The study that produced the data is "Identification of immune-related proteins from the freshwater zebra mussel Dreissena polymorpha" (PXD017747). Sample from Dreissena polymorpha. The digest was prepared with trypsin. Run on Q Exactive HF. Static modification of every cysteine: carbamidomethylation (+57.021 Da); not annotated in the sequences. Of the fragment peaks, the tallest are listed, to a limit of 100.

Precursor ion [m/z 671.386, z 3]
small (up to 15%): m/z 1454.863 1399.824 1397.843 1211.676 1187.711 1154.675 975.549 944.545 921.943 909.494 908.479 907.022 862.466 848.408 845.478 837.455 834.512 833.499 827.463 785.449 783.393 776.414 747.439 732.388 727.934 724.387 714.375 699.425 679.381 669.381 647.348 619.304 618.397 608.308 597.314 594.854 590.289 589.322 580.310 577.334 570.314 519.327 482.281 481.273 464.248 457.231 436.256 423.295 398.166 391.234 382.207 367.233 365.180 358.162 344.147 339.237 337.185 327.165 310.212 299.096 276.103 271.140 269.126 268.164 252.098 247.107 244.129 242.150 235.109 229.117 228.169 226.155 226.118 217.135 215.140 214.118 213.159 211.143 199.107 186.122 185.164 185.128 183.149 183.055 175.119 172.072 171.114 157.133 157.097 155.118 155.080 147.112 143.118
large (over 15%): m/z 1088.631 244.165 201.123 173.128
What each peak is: y1 at 147.112, int(GP) at 155.080, int(GV) at 157.097, int(NG) at 172.072, a2 at 173.128, int(PL-CO) at 183.149, int(LV-CO) at 185.164, int(VN-CO) at 186.122, b2 at 201.123, int(PL) at 211.143, int(LV) at 213.159, int(VN) at 214.118, int(VSG-H2O) at 226.118, y2-H2O at 226.155, int(VK) at 228.169, int(LD) at 229.117, int(VSG) at 244.129, y2 at 244.165, int(GPL) at 268.164, int(NGP) at 269.126, int(GVN) at 271.140, int(PLV) at 310.212, b4-H2O at 327.165, int(DEV) at 344.147, int(LDE) at 358.162, int(GPLV) at 367.233, int(NGPL) at 382.207, y3 at 391.234, int(PLVI) at 423.295, int(LDEV) at 457.231, y4 at 519.327, y5 at 618.397, y12++ at 699.425, y13++ at 727.934, y6 at 747.439, y7 at 862.466, y8 at 975.549, y9 at 1088.631, y10 at 1187.711, y12 at 1397.843, y13 at 1454.863
Match: TVSGVNGPLVILDEVKFPK
Chance of being right: 0.99
Not ruled out: none
Mods: none; Formula: C93H154N22O27; Matched intensity: 71%; Backbone bonds with an ion: 13 of 18